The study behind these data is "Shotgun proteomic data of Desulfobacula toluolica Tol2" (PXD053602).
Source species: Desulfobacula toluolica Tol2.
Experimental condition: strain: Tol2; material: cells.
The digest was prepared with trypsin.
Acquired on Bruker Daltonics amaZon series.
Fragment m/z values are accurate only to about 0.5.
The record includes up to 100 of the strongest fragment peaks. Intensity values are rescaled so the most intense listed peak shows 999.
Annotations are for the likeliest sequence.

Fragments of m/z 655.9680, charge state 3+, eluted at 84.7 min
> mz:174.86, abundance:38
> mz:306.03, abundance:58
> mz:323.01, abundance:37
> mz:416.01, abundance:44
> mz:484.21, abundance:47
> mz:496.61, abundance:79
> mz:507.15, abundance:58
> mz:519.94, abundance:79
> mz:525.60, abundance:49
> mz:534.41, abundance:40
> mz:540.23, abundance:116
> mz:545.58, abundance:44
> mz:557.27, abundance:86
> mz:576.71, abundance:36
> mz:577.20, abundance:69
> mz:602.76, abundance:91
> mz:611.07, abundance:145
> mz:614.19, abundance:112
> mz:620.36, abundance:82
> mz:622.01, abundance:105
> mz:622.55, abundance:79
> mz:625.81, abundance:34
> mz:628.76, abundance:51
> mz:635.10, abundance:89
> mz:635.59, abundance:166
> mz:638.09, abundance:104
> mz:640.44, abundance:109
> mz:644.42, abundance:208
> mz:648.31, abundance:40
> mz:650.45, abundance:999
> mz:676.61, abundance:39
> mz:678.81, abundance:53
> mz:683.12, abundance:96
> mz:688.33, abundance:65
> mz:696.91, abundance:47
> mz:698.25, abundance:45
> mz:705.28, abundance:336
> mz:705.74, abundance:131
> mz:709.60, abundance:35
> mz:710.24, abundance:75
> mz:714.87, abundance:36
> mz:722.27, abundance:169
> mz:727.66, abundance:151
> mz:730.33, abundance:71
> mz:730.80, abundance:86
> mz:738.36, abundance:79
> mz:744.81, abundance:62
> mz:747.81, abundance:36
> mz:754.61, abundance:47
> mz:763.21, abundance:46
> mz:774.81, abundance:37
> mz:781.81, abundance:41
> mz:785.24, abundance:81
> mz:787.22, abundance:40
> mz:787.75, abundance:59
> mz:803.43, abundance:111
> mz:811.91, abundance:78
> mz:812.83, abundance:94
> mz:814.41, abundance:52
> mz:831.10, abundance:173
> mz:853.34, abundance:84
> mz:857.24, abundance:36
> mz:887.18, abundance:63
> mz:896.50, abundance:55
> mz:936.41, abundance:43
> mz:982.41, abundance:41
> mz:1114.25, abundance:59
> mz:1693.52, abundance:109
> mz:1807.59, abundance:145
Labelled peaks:
306.03 → y(2)
507.15 → y(4)
635.10 → y(5)
722.27 → y(6)
853.34 → y(7)
982.41 → y(8)
576.71 → y(10)++
620.36 → y(11)++
705.28 → y(13)++
811.91 → y(16)++
1693.52 → y(17)
1807.59 → y(18)
814.41 → b(10)
730.80 → b(16)++
831.10 → b(18)++
896.50 → b(19)++
540.23 → b(7)-NH3
710.24 → b(9)-NH3
557.27 → b(7) or b(13)++
614.19 → b(14)-H2O++ or b(14)-NH3++
Sequence: ASNAGGVAVSGLEMSQNSMR (confidence 99%)
Modified residues: none; Monoisotopic mass: 1964.9044 Da; Mass error: -11.3 ppm; Cleavages seen: 13 of 19; Source protein: Glutamate dehydrogenase (gdhA3, K0NKU6); Protein positions: 372-391; Organism: Desulfobacula toluolica; Residues whose order the peaks leave open: A1-S2, G5-V7, A8-V9, G11-L12, N17-S18